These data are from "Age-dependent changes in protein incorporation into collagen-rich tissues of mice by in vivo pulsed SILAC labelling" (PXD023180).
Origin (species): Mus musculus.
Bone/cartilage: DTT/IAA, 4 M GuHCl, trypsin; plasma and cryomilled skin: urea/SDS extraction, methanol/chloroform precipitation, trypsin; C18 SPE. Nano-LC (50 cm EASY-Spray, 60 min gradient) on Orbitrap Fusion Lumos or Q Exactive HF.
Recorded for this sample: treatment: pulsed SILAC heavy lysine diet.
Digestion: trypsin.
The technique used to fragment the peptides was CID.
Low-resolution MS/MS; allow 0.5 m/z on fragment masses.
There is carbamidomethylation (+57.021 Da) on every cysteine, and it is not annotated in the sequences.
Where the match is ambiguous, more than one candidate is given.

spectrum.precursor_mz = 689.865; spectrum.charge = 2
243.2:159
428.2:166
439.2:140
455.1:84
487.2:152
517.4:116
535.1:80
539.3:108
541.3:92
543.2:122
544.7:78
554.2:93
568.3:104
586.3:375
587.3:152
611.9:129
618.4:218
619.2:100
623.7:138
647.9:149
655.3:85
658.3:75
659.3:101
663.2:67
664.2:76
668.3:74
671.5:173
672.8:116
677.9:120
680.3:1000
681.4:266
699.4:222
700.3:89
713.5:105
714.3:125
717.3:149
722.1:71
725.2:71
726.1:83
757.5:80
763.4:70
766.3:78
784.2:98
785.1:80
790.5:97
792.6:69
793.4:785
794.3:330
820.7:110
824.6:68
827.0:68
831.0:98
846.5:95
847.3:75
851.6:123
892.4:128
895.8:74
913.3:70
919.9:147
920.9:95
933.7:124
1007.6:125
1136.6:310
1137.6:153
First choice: LEEDVLPEMGIK(+6)
Conf.: fairly high
Next best: nothing close
Formula: C54[13C]6H101N13O21S | Intensity explained: 44% | Bond coverage: 5 of 11 | Organism: Mus musculus | Neutral mass: 1377.715 Da | Stretches of unproven order: L1-E2, P7-K12
Assignments:
| m/z | ion |
|---|---|
| 243.2 | b2 |
| 487.2 | b4 |
| 568.3 | b5-H2O |
| 586.3 | b5 |
| 587.3 | b5 isotope |
| 680.3 | y6 |
| 699.4 | b6 |
| 700.3 | b6 isotope |
| 793.4 | y7 |
| 794.3 | y7 isotope |
| 892.4 | y8 |
| 1007.6 | y9 |
| 1136.6 | y10 |
| 1137.6 | y10 isotope |